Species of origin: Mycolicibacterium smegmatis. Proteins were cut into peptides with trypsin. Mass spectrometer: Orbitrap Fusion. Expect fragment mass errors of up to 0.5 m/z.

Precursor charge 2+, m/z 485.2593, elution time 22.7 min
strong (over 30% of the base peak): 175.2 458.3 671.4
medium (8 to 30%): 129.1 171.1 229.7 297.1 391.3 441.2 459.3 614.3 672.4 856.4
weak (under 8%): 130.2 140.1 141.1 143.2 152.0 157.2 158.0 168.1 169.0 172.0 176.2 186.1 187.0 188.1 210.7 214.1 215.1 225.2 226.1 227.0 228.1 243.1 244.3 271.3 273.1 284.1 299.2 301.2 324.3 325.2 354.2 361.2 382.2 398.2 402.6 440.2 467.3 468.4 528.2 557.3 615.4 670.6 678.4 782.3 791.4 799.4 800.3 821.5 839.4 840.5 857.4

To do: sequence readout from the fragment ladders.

The uncharged mass of the precursor at m/z 485.2593 (2+) is 968.504 Da.

y ions, from the C-terminus, starting at water plus a proton (19.018):
y1 175.2: +156.2 = R
y? 361.2: +186.0 = possibly W, or A + D, or E + G, or S + V
y? 458.3: +97.1 = P
y? 557.3: +99.0 = V
y? 614.3: +57.0 = G
y? 671.4: +57.1 = G
y? 799.4: +128.0 = K/Q
y? 856.4: +57.0 = G
The gap from the last y ion to the whole peptide (MH+) is 113.1, which corresponds to L/I

b ions: N-terminus first, starting mass one proton (1.007):
b2 171.1: +170.1 = possibly A + V, or G + L/I
b3 299.2: +128.1 = K/Q

From these steps alone: LG(K/Q)GGVP{186.0}R. Any L could be I.

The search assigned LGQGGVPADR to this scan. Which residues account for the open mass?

- AD: calculated 186.064, observed 186.0
Calculated mass 968.504 Da; observed 968.504 Da.

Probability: 99%
Ions assigned:
458.3: y4
671.4: y7
175.2: y1
391.3: y8-H2O(2+)
856.4: y9
614.3: y6
672.4: y7 M+1
441.2: y4-NH3
171.1: b2
459.3: y4 M+1
857.4: y9 M+1
557.3: y5
782.3: y8-NH3
143.2: a2
839.4: y9-NH3
799.4: y8
158.0: y1-NH3
440.2: y4-H2O
615.4: y6 M+1
299.2: b3
273.1: y2-NH3
361.2: y3
271.3: a3
840.5: y9-NH3 M+1
800.3: y8 M+1